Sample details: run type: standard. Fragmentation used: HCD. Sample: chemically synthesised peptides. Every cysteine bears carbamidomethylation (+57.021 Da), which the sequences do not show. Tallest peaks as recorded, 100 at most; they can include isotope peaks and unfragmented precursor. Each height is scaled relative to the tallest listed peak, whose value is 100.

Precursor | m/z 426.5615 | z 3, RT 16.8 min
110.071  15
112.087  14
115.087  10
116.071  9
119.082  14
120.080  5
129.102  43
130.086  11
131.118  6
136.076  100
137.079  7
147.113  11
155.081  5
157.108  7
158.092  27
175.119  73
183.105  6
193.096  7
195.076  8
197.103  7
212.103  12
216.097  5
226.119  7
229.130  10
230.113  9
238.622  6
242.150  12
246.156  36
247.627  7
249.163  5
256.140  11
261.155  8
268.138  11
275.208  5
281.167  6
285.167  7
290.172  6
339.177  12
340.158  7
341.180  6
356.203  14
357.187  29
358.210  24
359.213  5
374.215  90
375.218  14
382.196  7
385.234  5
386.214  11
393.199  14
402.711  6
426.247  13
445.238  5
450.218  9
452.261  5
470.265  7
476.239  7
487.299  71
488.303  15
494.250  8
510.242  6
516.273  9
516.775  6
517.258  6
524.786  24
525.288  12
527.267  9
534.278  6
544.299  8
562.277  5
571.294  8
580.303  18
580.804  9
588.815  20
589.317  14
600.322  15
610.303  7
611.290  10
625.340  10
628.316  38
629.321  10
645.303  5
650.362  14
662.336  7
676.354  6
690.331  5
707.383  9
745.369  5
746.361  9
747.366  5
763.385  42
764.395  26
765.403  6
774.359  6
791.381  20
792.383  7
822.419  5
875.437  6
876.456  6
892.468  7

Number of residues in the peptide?
Length: 11 residues.

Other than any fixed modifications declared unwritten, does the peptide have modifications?
The answer is no.

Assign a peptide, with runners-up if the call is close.
TQRQGGYLQAR
Est. probability: 0.99

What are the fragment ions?
112.087 = imm. R-NH3 | 136.076 = imm. Y | 137.079 = imm. Y isotope | 157.108 = y1-H2O | 158.092 = y1-NH3 | 175.119 = y1 | 212.103 = b2-H2O | 229.130 = y2-NH3 | 230.113 = b2 | 242.150 = int(LQ) | 246.156 = y2 | 285.167 = int(QR) | 356.203 = y3-H2O | 357.187 = y3-NH3 | 374.215 = y3 | 375.218 = y3 isotope | 386.214 = b3 | 487.299 = y4 | 488.303 = y4 isotope | 516.273 = y9-NH3^2 | 516.775 = y9-NH3^2 isotope | 524.786 = y9^2 | 525.288 = y9^2 isotope | 571.294 = b5 | 580.303 = y10-NH3^2 | 580.804 = y10-NH3^2 isotope | 588.815 = y10^2 | 589.317 = y10^2 isotope | 600.322 = a6 | 610.303 = b6-H2O | 611.290 = b6-NH3 | 628.316 = b6 | 629.321 = b6 isotope | 650.362 = y5 | 707.383 = y6 | 763.385 = a7 | 764.395 = a7 isotope | 765.403 = a7 2nd isotope | 774.359 = b7-NH3 | 791.381 = b7 | 792.383 = b7 isotope | 875.437 = y8-NH3 | 892.468 = y8